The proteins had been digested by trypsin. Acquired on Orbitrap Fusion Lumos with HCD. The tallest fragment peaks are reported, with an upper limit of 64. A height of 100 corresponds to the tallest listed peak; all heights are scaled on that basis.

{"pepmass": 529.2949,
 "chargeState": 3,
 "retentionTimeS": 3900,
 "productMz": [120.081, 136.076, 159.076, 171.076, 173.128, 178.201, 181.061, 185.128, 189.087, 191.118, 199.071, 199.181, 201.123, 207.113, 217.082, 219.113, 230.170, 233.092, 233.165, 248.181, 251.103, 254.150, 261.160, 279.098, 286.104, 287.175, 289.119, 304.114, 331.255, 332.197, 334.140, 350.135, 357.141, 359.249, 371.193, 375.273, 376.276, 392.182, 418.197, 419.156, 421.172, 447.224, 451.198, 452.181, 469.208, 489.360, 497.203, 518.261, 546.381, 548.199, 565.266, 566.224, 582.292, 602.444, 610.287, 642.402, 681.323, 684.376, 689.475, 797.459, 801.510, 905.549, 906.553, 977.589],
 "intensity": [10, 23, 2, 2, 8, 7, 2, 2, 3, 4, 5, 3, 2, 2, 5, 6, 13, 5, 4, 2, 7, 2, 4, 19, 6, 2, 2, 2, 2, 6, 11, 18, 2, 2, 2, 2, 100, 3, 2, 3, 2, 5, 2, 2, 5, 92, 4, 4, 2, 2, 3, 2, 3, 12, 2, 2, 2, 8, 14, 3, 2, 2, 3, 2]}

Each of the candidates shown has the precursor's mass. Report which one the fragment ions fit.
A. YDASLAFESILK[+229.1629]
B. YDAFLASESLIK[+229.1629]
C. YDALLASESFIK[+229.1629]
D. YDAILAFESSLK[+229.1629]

B
Tally of matched b and y ions: 6 for A, 10 for B, 4 for C and 4 for D.

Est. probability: 99%
Peak identities: y1 (376.276); y2 (489.360); Imm-Y (136.076); b2 (279.098); b3 (350.135); y4 (689.475); intact tag (230.170); y3 (602.444); int DAF (334.140); Imm-F (120.081); int SL-CO (173.128); a2 (251.103); int AF (219.113); int SES-H2O (286.104); int AFL (332.197); int DAFL (447.224); int SE (217.082); a4 (469.208); int SE-H2O (199.071); b4 (497.203); int FL (261.160); int FL-CO (233.165); int AF-CO (191.118); int SE-CO (189.087); a5 (582.292); y1-NH3 (359.249); int SL (201.123); int SES (304.114); b5 (610.287); y6 (905.549); int AS (159.076); b6 (681.323); int LA (185.128)